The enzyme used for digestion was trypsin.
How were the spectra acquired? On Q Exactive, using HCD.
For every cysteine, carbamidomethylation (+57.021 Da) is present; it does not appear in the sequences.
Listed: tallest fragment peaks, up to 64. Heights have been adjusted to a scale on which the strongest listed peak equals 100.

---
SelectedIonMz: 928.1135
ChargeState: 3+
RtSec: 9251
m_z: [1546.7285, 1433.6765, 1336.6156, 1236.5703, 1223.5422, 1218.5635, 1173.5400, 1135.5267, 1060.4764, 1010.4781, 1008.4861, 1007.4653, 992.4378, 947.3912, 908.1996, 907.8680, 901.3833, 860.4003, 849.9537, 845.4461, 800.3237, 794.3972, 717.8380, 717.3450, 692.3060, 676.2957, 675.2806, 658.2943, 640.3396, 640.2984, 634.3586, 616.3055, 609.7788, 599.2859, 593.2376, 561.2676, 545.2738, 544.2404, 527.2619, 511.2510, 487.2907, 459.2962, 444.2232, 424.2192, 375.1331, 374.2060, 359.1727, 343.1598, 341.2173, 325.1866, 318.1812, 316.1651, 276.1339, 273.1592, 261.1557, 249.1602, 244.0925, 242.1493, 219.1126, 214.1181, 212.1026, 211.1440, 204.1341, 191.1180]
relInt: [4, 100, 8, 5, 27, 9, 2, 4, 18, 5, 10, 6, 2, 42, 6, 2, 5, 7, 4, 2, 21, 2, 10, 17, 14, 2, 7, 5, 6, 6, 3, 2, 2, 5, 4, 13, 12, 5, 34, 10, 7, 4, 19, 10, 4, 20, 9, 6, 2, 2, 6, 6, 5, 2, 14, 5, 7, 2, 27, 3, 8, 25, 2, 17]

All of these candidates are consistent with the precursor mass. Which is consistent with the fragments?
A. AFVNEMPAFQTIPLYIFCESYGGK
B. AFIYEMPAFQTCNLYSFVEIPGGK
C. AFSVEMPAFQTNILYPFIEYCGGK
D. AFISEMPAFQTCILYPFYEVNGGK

A (AFVNEMPAFQTIPLYIFCESYGGK). Matched b and y ions stand at 20 for A, 3 for B, 3 for C and 5 for D.

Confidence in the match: 0.99
Marked peaks: 204.1341 = y2 | 261.1557 = y3 | 424.2192 = y4 | 511.2510 = y5 | 640.2984 = y6 | 800.3237 = y7 | 947.3912 = y8 | 1060.4764 = y9 | 1223.5422 = y10 | 1336.6156 = y11 | 1433.6765 = y12 | 717.3450 = y12^2 | 219.1126 = b2 | 318.1812 = b3 | 561.2676 = b5 | 692.3060 = b6 | 860.4003 = b8 | 1007.4653 = b9 | 1135.5267 = b10 | 1236.5703 = b11 | 544.2404 = b5-NH3 | 675.2806 = b6-NH3 | 1218.5635 = b11-H2O | 191.1180 = a2 | 211.1440 = internal IP | 214.1181 = internal VN | 244.0925 = internal NE | 276.1339 = internal FQ | 316.1651 = internal PAF | 343.1598 = internal VNE | 374.2060 = internal PLY | 375.1331 = internal NEM | 444.2232 = internal PAFQ | 487.2907 = internal IPLY | 545.2738 = internal PAFQT | 634.3586 = internal PLYIF